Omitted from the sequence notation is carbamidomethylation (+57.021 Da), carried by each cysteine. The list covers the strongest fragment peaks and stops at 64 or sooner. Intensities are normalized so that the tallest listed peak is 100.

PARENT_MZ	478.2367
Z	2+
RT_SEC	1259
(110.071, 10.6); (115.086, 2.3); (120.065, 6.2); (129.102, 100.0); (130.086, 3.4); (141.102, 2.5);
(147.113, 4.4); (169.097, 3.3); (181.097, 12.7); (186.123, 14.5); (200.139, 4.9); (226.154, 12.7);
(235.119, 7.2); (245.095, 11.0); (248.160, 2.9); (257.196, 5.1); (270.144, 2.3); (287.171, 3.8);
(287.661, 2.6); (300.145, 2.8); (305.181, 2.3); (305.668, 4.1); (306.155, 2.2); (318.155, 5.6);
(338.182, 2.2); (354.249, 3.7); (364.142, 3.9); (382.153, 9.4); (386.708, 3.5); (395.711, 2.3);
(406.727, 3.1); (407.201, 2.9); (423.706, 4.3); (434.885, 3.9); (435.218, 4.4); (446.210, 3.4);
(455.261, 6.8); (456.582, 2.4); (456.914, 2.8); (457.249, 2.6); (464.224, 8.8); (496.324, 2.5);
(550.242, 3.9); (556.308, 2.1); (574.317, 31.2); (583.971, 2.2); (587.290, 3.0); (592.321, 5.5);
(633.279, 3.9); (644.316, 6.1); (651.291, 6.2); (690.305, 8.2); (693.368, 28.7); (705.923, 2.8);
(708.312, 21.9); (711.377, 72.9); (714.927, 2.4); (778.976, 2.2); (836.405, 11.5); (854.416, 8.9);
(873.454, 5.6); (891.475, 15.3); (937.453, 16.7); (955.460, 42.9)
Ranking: {"M(ox)PHPATGKT": "almost certain, 99%"}
Modified residues: oxidation on M1
Precursor mass error: -0.5 ppm
Backbone bonds with an ion: 6 of 8
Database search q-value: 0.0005
Species: Homo sapiens
Observed mass: 954.459 Da
Residues whose order the peaks leave open: M1-P2, P4-A5
Assignments: 110.07: Imm-H, 120.07: y1, 141.10: internal PA-CO, 169.10: internal PA, 181.10: b2-CH4SO, 186.12: internal GK, 235.12: internal PH, 245.10: b2, 248.16: y2, 270.14: internal PAT, 287.17: y3-H2O, 287.66: y6++, 305.18: y3, 306.16: internal HPA, 318.16: b3-CH4SO, 364.14: b3-H2O, 382.15: b3, 395.71: y8-H2O++, 407.20: internal HPAT, 455.26: internal PATGK, 550.24: b5, 556.31: y6-H2O, 574.32: y6, 587.29: b6-CH4SO, 633.28: b6-H2O, 644.32: b7-CH4SO, 651.29: b6, 690.31: b7-H2O, 693.37: y7-H2O, 708.31: b7, 711.38: y7, 836.41: b8, 955.46: precursor

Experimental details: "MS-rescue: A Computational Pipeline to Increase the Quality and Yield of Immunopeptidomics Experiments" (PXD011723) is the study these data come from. Sample organism: Homo sapiens. Immunopeptidomics of the Jurkat T-cell leukemia line, in which HLA class I peptides were isolated after cell lysis with different detergents at concentrations above or below their critical micelle concentration. The data serve to test a computational pipeline that refines peptide-spectrum assignment using the HLA allele binding specificities of the cell line. Detergent lysis, W6/32 anti-HLA class I immunoprecipitation, acid elution, reversed-phase prefractionation pooled into two fractions (odd/even), nano-UPLC-MS/MS on Orbitrap Fusion Lumos, unspecific cleavage, label-free. Sample conditions: strain: Jurkat; material: cells; health: T-cell acute lymphoblastic leukemia; treatment: lysis with Triton X-100; dose: 0.113% (w/v); detergent concentration: high relative to critical micelle concentration; extract: HLA class I immunoprecipitation (W6/32); fraction: pooled odd fractions. No protease digestion was performed before the peptides were measured. These spectra were measured on Orbitrap Fusion Lumos.